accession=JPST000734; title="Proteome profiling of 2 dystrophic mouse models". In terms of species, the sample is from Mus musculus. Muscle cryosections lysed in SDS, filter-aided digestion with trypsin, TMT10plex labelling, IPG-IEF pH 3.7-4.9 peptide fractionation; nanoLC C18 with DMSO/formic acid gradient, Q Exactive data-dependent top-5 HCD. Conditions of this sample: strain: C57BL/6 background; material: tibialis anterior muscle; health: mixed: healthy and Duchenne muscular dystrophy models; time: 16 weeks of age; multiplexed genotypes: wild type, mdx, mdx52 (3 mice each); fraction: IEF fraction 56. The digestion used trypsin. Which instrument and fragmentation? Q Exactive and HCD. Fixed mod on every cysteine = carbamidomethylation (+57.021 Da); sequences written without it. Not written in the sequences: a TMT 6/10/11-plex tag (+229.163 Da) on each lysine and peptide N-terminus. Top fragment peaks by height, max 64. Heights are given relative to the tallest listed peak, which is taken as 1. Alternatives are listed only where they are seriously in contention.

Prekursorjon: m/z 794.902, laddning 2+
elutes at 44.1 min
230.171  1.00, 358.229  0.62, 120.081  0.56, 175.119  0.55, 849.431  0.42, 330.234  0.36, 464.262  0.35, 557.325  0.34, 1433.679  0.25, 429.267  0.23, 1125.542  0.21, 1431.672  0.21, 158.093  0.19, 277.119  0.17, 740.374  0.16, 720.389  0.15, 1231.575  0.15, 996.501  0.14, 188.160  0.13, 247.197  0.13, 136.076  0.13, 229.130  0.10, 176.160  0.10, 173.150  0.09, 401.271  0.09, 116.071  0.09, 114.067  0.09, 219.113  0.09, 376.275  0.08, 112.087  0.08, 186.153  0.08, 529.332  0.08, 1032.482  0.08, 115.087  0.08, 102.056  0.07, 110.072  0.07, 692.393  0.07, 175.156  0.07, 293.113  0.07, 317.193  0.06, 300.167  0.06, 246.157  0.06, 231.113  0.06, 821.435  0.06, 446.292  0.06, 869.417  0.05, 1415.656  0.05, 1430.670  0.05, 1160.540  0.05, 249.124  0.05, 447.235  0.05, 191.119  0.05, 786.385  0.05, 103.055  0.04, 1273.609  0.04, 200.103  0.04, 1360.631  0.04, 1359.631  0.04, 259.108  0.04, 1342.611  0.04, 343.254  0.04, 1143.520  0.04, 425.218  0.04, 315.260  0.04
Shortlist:
  QAQYEFEFAAR (almost certain)
PTMs: only the fixed ones
Bond coverage: 10 of 10
Fragment matches: cleaved tag = 230.171; b1 = 358.229; imm(F) = 120.081; y1 = 175.119; b5 = 849.431; a1 = 330.234; y4 = 464.262; b3 = 557.325; b2 = 429.267; b7 = 1125.542; y1-NH3 = 158.093; int. EF = 277.119; y6 = 740.374; b4 = 720.389; y10 = 1231.575; b6 = 996.501; imm(Y) = 136.076; y2-NH3 = 229.130; a2 = 401.271; int. FA = 219.113; imm(R-NH3) = 112.087; a3 = 529.332; y8 = 1032.482; imm(E) = 102.056; a4 = 692.393; int. YE = 293.113; y3 = 317.193; y3-NH3 = 300.167; y2 = 246.157; a5 = 821.435; y7 = 869.417; y9 = 1160.540; int. EF-CO = 249.124; y4-NH3 = 447.235; int. FA-CO = 191.119; p-NH3++ = 786.385; int. AQ = 200.103; int. EF-H2O = 259.108; y9-NH3 = 1143.520